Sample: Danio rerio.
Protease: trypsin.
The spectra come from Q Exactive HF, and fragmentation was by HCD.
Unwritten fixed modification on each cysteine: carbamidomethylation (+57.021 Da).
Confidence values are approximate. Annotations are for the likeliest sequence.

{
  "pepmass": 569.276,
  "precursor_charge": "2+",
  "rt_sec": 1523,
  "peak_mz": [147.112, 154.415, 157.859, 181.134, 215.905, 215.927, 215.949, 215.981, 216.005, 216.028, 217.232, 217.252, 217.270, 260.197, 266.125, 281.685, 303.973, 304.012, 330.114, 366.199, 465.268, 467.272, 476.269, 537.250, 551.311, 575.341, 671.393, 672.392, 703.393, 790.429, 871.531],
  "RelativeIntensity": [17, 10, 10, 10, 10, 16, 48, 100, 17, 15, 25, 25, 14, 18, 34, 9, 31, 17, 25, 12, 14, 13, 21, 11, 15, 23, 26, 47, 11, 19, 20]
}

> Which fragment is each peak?
y1+: 147.112
y2+: 260.197
b3-H2O+: 330.114
y4+: 476.269
y5+: 575.341
y6+: 703.393
y7+: 790.429

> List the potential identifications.
EAM[Oxidation]SQVSELK
Reliability: secure
Not ruled out: n/a

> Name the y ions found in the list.
y1, y2, y4, y5, y6 and y7.

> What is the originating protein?
Uncharacterized protein myh14 isoform X1 (myh14, A0A8M2B482), residues 1175 to 1184.